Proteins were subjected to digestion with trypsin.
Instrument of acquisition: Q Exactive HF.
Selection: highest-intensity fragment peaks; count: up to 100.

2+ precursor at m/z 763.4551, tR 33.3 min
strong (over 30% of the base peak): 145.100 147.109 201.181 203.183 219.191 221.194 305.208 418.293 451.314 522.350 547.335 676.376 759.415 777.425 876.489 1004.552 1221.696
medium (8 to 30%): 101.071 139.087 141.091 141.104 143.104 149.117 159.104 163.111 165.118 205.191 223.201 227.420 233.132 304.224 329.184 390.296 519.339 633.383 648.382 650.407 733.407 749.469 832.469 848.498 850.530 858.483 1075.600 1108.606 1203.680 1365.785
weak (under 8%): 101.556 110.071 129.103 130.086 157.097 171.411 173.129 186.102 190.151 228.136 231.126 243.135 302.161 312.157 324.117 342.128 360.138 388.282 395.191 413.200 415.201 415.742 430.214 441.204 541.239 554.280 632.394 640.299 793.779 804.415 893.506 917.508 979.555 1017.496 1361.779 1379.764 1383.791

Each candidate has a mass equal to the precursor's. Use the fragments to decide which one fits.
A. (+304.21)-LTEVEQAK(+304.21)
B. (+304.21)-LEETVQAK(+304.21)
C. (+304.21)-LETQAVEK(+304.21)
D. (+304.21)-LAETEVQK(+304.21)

Pick B, (+304.21)-LEETVQAK(+304.21). Ion types: b and y; matched: 10 for A, 14 for B, 7 for C and 4 for D.

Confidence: almost certain, 99%
Fragment matches: [(451.31, "y1"), (522.35, "y2"), (650.41, "y3"), (749.47, "y4"), (850.53, "y5"), (979.56, "y6"), (1108.61, "y7"), (418.29, "b1"), (547.34, "b2"), (676.38, "b3"), (777.43, "b4"), (876.49, "b5"), (1004.55, "b6"), (1075.60, "b7"), (632.39, "y3-H2O"), (633.38, "y3-NH3"), (759.42, "b4-H2O"), (858.48, "b5-H2O"), (390.30, "a1"), (519.34, "a2"), (648.38, "a3"), (848.50, "a5"), (342.13, "int(EET-H2O)"), (360.14, "int(EET)"), (101.07, "imm Q"), (305.21, "whole tag")]